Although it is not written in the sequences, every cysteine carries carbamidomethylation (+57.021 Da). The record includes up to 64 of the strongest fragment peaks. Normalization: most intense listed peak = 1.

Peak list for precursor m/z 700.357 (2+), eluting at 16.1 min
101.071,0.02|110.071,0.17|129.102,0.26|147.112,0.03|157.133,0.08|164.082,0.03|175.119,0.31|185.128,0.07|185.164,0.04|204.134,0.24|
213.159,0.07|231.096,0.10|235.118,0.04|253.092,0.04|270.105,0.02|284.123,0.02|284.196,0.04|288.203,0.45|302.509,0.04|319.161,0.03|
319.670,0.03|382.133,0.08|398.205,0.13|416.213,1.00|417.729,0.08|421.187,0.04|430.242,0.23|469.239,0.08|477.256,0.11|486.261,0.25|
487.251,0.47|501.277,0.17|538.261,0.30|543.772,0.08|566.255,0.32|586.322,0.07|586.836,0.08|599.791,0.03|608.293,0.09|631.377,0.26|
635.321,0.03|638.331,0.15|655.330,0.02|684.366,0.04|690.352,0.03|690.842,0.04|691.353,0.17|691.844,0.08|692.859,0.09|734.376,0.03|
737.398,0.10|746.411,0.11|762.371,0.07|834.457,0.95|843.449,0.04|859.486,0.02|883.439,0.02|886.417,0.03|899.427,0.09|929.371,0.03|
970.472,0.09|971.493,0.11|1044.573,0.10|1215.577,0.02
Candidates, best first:
1) AIEDHPVHAPASR: very high, 99%
Modifications: none | Formula: C60H94N20O19 | Order taken from the database: A1-I2, P10-S12
What each peak is: 110.071 immonium H, 157.133 a2, 175.119 y1, 185.128 b2, 235.118 int(HP), 253.092 int(DH), 319.670 y6++, 382.133 int(EDH), 417.729 y8++, 430.242 y4, 477.256 y9-H2O++, 486.261 y9++, 501.277 y5, 538.261 a5, 543.772 y10++, 566.255 b5, 599.791 y11-NH3++, 608.293 y11++, 638.331 y6, 691.353 prec-H2O++, 691.844 prec-NH3++, 734.376 a7, 737.398 y7, 762.371 b7, 834.457 y8, 899.427 b8, 970.472 b9, 971.493 y9, 1215.577 y11

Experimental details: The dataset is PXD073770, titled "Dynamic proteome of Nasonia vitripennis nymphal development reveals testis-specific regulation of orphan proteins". Sample species: Nasonia vitripennis. Proteolysis was carried out with trypsin. Tandem mass spectra were obtained on Q Exactive HF.